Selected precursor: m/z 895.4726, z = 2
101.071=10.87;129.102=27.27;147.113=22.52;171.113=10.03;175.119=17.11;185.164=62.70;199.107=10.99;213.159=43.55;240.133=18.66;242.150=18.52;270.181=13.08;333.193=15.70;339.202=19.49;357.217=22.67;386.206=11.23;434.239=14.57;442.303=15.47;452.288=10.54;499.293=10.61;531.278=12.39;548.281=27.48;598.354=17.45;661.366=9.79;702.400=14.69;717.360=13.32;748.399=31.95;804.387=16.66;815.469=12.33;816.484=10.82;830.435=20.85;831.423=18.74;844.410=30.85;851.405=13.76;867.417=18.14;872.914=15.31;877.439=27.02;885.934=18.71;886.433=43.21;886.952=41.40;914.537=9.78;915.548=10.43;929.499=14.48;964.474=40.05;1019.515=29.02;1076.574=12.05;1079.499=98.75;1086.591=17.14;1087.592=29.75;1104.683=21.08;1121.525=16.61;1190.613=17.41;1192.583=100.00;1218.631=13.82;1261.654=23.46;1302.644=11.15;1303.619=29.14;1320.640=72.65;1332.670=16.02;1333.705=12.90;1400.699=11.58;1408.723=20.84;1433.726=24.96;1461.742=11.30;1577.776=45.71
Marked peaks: imm. Q 101.071, y1-H2O 129.102, y1 147.113, a2 185.164, b2 213.159, internal-LQ 242.150, b3 270.181, y2 333.193, b4-H2O 339.202, b4 357.217, internal-GSLQ 386.206, y3 434.239, b5-H2O 452.288, y4 548.281, b6 598.354, y5 661.366, y12^2+ 717.360, y6 748.399, y7 877.439, p-NH3^2+ 886.952, y8 964.474, y9 1079.499, y10 1192.583, y11-NH3 1303.619, y11 1320.640, y12 1433.726, y14 1577.776
Ranked matches:
1. LVGSLQLDSESINTWK (prob. 99%)
PTMs: none; Formula: C79H128N20O27; Monoisotopic mass: 1788.9258 Da; Error: +2.7 ppm; Stretches of unproven order: L1-V2

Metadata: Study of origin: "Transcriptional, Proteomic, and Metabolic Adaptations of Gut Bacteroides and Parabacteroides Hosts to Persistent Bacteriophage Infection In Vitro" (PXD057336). Protease for the digest: trypsin. The spectra come from Orbitrap Exploris 480, and fragmentation was by HCD.